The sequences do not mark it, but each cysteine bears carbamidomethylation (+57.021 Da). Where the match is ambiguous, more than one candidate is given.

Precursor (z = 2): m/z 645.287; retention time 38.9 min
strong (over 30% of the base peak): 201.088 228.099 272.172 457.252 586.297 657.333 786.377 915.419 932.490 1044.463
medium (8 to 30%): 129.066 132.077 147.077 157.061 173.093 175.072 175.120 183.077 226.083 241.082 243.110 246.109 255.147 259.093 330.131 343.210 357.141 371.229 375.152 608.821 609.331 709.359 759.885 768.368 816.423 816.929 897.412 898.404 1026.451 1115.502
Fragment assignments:
- 147.077: a2
- 157.061: b2-H2O
- 173.093: int. AE-CO
- 175.072: b2
- 175.120: y1
- 183.077: int. AE-H2O
- 201.088: int. AE
- 228.099: b3-H2O
- 241.082: int. EE-H2O
- 246.109: b3
- 255.147: y2-NH3
- 259.093: int. EE
- 272.172: y2
- 330.131: int. AEE
- 343.210: y3
- 357.141: b4-H2O
- 375.152: b4
- 457.252: y4
- 586.297: y5
- 657.333: y6
- 768.368: y7-H2O
- 786.377: y7
- 897.412: y8-H2O
- 915.419: y8
- 1026.451: y9-H2O
- 1044.463: y9
- 1115.502: y10
Potential peptides: {"SSAEEEAENAPR": 0.99}
Modified residues: none
Calculated monoisotopic mass: 1288.5531 Da
Intensity explained: 78%
From protein: Ephrin type-A receptor 7 (EPHA7, Q15375)
Protein positions: 236-247
Protein's organism: Homo sapiens
Order taken from the database: none

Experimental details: The sample was prepared from Homo sapiens. Fragment ions were generated by HCD.